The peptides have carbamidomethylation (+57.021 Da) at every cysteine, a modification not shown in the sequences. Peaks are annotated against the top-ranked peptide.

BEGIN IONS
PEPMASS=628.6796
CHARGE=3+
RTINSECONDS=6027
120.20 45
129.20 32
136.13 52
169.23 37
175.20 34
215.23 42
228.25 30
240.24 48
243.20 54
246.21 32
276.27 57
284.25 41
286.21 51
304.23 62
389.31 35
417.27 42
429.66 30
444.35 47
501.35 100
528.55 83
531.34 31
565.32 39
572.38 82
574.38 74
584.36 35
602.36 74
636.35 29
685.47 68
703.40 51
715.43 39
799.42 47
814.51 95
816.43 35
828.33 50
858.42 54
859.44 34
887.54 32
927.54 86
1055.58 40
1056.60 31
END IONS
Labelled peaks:
444.35,y(4)
501.35,y(5)
572.38,y(6)
685.47,y(7)
814.51,y(8)
927.54,y(9)
304.23,b(2)
417.27,b(3)
531.34,b(4)
602.36,b(5)
858.42,b(7)
584.36,b(5)-H2O
276.27,a(2)
389.31,a(3)
129.20,a(1) or y(1)-H2O
120.20,imm. F
859.44,b(7) iso1
What it could be:
* (ac)-NFINAQQVIELAGPLSK (0.85)
PTMs: acetylation on the N-terminus
Calculated monoisotopic mass: 1883.0153 Da
Error: +0.9 ppm
Intensity explained: 49%
Backbone bonds with an ion: 11 of 16
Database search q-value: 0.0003
Order taken from the database: N1-F2, P14-K17

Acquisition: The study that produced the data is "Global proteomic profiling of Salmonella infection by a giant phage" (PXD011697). In terms of species, the sample is from Salmonella phage SPN3US. The sample: material: cells; medium: M9CA medium with glucose. The digestion used trypsin. Note that the instrument was Orbitrap Fusion Lumos. Low-resolution MS/MS; allow 0.5 m/z on fragment masses.